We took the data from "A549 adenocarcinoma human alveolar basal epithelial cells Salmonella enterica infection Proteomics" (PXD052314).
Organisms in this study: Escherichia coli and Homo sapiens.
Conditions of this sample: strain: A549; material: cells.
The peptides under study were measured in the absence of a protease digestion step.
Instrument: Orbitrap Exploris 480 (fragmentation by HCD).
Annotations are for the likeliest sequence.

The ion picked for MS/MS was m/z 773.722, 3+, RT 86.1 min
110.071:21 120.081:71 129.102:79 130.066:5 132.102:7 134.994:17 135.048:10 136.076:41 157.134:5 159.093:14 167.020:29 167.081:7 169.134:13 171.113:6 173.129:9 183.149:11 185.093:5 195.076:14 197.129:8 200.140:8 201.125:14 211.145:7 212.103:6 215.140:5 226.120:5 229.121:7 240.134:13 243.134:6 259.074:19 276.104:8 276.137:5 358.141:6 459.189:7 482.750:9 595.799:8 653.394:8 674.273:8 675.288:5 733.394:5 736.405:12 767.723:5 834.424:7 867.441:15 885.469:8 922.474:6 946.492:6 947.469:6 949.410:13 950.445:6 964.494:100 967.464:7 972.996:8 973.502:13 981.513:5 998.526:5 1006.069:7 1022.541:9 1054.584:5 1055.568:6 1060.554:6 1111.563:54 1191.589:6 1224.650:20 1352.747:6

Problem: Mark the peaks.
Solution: imm. F (120.081), y1 (132.102), imm. Y (136.076), internal VT-CO (173.129), internal VT (201.125), b2-CH4SO (212.103), b2-NH3 (259.074), b2 (276.104), internal FQ (276.137), b3-NH3 (358.141), b4-NH3 (459.189), y8 2+ (482.750), b10-H2O 2+ (595.799), b6-H2O (674.273), y6 (736.405), p-H2O 3+ (767.723), y7 (867.441), y15 2+ (922.474), y8-H2O (946.492), y8-NH3 (947.469), b8-H2O (949.410), y8 (964.494), y16 2+ (972.996), y16 2+ isotope (973.502), y17 2+ (1022.541), y9 (1111.563), b10-NH3 (1191.589), y10 (1224.650), y11 (1352.747)

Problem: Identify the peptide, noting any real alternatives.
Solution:
* QM[Oxidation]VTTDFQKIFPMGDRLYI | high

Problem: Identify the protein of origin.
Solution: Proteasome subunit beta type-3 (PSMB3, P49720, Homo sapiens), residues 33 to 51.

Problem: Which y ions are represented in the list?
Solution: y1, y6, y7, y8, y9, y10, y11, y15, y16 and y17.

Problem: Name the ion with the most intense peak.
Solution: m/z 964.494 represents y8, namely the last 8 residues (PMGDRLYI), charge 1+.